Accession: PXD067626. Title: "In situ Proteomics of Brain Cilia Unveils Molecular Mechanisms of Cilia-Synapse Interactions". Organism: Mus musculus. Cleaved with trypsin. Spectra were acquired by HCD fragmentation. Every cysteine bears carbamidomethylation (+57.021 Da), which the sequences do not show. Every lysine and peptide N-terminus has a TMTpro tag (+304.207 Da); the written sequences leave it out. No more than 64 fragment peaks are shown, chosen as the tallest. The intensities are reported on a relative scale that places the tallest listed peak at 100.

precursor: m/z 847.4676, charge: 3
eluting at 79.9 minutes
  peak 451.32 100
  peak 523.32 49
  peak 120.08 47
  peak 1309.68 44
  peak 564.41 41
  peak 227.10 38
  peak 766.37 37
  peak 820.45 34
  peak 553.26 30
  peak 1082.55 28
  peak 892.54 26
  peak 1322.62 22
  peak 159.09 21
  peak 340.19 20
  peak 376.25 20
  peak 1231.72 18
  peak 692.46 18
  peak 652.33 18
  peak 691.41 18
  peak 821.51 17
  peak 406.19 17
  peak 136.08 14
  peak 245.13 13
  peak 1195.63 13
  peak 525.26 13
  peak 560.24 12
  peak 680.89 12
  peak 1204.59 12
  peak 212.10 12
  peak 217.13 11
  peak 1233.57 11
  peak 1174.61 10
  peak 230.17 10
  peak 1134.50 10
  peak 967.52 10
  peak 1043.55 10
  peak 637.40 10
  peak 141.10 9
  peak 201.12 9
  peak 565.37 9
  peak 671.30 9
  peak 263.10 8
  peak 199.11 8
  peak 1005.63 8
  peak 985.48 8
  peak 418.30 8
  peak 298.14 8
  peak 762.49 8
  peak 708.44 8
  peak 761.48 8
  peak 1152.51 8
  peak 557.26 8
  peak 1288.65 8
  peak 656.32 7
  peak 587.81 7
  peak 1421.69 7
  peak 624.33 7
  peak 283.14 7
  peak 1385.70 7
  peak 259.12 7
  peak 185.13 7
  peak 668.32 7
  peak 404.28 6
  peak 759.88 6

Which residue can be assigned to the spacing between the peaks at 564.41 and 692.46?
The observed gap, 128.05, agrees with the residue mass of glutamine (Q), 128.06.

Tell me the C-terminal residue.
Residue: lysine (K).

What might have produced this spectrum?
AFPAEFDLNPELAEQIK
ID confidence: 0.99

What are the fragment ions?
451.32 is y1, 564.41 is y2, 692.46 is y3, 821.51 is y4, 892.54 is y5, 1005.63 is y6, 1231.72 is y8, 376.25 is b1, 523.32 is b2, 691.41 is b4, 820.45 is b5, 967.52 is b6, 1082.55 is b7, 1195.63 is b8, 1309.68 is b9, 185.13 is int. LA, 199.11 is int. PE-28, 212.10 is int. NP, 217.13 is int. FP-28, 227.10 is int. PE, 245.13 is int. FP, 263.10 is int. FD, 298.14 is int. PAE, 340.19 is int. PEL, 560.24 is int. PAEFD, 668.32 is int. PELAEQ, 120.08 is Imm-F

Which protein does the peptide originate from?
RAS guanyl-releasing protein 2 (Rasgrp2, Q9QUG9), residues 85 to 101.

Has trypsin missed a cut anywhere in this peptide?
Zero missed sites.

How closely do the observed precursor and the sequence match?
A theoretical m/z of 847.4679 puts the error at -0.4 ppm.

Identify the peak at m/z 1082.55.
m/z: 1082.55 | Ion: b7 | Description: the first 7 residues (AFPAEFD), charge 1+